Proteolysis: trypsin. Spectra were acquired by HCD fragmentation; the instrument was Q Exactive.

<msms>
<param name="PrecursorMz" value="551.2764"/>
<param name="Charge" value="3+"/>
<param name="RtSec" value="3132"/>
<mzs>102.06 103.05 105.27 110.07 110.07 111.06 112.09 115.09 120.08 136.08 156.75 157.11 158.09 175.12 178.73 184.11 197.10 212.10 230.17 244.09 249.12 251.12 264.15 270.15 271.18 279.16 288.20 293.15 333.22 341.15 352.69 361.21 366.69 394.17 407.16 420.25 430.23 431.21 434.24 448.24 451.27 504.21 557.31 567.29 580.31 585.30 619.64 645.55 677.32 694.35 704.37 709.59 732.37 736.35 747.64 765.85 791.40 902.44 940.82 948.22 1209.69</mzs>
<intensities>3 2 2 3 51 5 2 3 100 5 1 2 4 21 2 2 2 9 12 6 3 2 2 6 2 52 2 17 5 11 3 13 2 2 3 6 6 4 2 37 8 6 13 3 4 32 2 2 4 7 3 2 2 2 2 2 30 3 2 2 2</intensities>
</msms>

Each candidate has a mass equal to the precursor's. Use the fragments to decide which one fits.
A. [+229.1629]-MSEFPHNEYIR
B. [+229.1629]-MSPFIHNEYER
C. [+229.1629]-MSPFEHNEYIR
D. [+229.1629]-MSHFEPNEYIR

Pick D, [+229.1629]-MSHFEPNEYIR.

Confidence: high, 99%
Peak identities: 120.08 imm F, 110.07 imm H, 448.24 b2, 585.30 b3, 791.40 y6, 175.12 y1, 293.15 b3^2, 557.31 a3, 361.21 b1, 230.17 tag ion, 341.15 internal-EPN, 212.10 internal-PN, 451.27 y3, 694.35 y5, 420.25 a2, 430.23 b2-H2O, 504.21 internal-PNEY, 244.09 internal-NE, 136.08 imm Y, 333.22 a1, 158.09 y1-NH3, 431.21 b5^2, 677.32 y5-NH3, 580.31 y4, 902.44 y7-H2O, 407.16 internal-NEY, 704.37 a4, 567.29 b3-H2O, 102.06 imm E, 434.24 y3-NH3, 288.20 y2, 271.18 y2-NH3, 732.37 b4, 112.09 imm R-NH3, 366.69 b4^2, 184.11 internal-PN-CO, 157.11 y1-H2O